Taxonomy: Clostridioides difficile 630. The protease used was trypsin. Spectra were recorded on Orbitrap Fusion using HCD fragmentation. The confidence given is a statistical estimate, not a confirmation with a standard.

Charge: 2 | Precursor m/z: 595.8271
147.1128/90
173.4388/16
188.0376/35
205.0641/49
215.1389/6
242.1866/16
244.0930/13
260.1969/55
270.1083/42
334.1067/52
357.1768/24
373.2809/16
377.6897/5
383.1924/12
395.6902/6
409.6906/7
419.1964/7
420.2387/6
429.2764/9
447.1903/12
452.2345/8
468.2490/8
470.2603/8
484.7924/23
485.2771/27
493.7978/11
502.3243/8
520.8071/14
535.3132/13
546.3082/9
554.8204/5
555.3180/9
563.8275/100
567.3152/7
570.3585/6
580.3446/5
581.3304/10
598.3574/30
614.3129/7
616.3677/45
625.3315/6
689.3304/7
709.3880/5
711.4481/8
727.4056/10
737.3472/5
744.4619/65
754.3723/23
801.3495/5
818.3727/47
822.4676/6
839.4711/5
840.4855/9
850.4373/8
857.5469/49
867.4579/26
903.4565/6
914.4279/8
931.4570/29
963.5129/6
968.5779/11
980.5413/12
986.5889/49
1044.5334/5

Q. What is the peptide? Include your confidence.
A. GM[+15.9949]ELKNELLK 0.99

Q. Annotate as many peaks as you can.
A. 147.1128 y1, 260.1969 y2, 373.2809 y3, 502.3243 y4, 616.3677 y5, 744.4619 y6, 857.5469 y7, 429.2764 y7 2+, 986.5889 y8, 493.7978 y8 2+, 567.3152 y9 2+, 205.0641 b2, 334.1067 b3, 447.1903 b4, 689.3304 b6, 818.3727 b7, 409.6906 b7 2+, 931.4570 b8, 1044.5334 b9, 242.1866 y2-H2O, 598.3574 y5-H2O, 968.5779 y8-H2O, 484.7924 y8-H2O 2+, 535.3132 y9-CH4SO 2+, 270.1083 b3-CH4SO, 383.1924 b4-CH4SO, 625.3315 b6-CH4SO, 754.3723 b7-CH4SO, 801.3495 b7-NH3, 867.4579 b8-CH4SO, 914.4279 b8-NH3, 980.5413 b9-CH4SO, 419.1964 a4, 903.4565 a8, 563.8275 prec-CH4SO 2+, 244.0930 int NE, 357.1768 int NEL, 470.2603 int NELL

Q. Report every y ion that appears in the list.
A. y1, y2, y3, y4, y5, y6, y7, y8 and y9.

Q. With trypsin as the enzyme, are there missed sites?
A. 1, located after K5.

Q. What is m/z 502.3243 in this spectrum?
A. The ion y4 accounts for m/z 502.3243: the last 4 residues (ELLK), charge 1+.

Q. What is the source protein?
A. Threonine--tRNA ligase (thrS, Q189B8), residues 269 to 278.